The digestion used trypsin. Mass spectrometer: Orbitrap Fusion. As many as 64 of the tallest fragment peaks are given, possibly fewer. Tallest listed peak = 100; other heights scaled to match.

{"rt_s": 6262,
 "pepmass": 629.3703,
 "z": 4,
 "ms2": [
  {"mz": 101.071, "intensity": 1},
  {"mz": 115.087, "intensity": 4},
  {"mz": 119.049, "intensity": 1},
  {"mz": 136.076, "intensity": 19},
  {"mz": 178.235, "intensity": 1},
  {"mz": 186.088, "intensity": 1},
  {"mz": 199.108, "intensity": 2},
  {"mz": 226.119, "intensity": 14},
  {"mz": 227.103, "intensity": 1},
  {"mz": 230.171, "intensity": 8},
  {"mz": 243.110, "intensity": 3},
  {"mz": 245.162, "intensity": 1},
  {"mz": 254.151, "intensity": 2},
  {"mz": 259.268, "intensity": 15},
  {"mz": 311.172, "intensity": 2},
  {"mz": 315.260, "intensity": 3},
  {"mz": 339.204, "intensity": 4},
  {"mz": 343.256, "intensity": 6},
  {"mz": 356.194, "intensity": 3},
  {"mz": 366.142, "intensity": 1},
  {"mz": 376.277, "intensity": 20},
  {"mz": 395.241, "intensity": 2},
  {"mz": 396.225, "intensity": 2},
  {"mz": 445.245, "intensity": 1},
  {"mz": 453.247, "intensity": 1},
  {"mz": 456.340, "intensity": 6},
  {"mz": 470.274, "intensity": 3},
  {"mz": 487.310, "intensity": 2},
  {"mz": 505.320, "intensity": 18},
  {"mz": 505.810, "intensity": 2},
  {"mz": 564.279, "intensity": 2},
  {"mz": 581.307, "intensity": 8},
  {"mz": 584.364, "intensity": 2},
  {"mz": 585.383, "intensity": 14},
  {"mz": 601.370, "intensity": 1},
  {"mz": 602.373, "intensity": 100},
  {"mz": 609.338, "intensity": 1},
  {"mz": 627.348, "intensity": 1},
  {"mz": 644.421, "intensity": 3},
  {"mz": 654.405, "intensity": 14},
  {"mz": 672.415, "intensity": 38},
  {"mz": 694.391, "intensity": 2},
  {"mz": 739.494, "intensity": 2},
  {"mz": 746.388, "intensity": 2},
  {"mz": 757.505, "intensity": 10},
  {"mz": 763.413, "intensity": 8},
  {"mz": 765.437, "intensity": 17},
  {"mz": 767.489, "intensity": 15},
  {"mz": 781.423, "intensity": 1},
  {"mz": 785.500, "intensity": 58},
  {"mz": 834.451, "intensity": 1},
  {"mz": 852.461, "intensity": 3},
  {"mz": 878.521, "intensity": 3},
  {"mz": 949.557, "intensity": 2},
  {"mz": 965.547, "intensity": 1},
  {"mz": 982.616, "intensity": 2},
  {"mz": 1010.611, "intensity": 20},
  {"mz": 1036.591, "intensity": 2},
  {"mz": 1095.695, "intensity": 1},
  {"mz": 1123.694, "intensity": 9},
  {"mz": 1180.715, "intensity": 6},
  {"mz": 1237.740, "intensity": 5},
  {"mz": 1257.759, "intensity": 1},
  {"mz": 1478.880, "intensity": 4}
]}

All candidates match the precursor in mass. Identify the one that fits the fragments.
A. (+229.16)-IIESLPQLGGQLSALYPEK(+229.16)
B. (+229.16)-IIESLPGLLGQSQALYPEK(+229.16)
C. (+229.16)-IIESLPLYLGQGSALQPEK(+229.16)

A, (+229.16)-IIESLPQLGGQLSALYPEK(+229.16). Matched b and y ion counts: 18 for A, 12 for B and 9 for C.

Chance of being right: 99%
Marked peaks:
376.277,y1
505.320,y2
602.373,y3
765.437,y4
878.521,y5
949.557,y6
1036.591,y7
965.547,y16^2
343.256,b1
456.340,b2
585.383,b3
672.415,b4
785.500,b5
1010.611,b7
1123.694,b8
1180.715,b9
1237.740,b10
1478.880,b12
487.310,y2-18
584.364,y3-18
654.405,b4-18
767.489,b5-18
315.260,a1
644.421,a4
757.505,a5
982.616,a7
1095.695,a8
186.088,internal GQ
199.108,internal PE-28
226.119,internal PQ
227.103,internal PE
243.110,internal GGQ
339.204,internal LPQ
356.194,internal QLGG
396.225,internal PQLG
445.245,internal ALYP
453.247,internal PQLGG
581.307,internal PQLGGQ
101.071,imm(Q)
136.076,imm(Y)
230.171,cleaved tag